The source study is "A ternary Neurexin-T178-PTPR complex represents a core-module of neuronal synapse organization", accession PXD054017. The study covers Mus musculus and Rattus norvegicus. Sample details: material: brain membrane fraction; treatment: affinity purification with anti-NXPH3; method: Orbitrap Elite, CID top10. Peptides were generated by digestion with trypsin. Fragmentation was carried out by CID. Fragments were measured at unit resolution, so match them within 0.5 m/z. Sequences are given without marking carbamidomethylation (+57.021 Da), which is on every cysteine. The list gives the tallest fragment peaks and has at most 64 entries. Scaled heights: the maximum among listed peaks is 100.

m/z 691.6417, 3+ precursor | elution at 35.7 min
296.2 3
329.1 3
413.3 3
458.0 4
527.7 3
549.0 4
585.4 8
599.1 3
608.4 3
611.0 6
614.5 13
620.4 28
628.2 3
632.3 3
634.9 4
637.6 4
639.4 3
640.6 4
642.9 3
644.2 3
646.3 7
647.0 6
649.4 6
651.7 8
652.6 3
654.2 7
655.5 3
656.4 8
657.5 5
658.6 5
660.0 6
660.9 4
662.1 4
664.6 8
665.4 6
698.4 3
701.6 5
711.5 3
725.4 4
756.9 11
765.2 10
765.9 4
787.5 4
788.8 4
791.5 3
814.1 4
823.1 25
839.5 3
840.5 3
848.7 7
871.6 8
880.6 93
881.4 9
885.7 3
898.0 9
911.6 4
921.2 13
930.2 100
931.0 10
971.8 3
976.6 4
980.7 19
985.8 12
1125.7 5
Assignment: LTVDD(-18.01)QQAM(+15.99)TGQMAGDHTR
Probability correct: 0.40
Competing matches: LTVDDQQAM(+15.99)T(-18.01)GQMAGDHTR - 0.35; LTVD(-18.01)DQQAM(+15.99)TGQMAGDHTR - 0.05; something unlisted - 0.20
Precursor neutral mass: 2071.903 Da
Peak labels for the first candidate:
930.2 y17++
880.6 y16++
620.4 y17+++
823.1 y15++
980.7 y18++
614.5 y17-H2O+++
921.2 y17-H2O++
871.6 y16-H2O++
656.4 y6
585.4 y5
611.0 y11++
787.5 y7
413.3 y3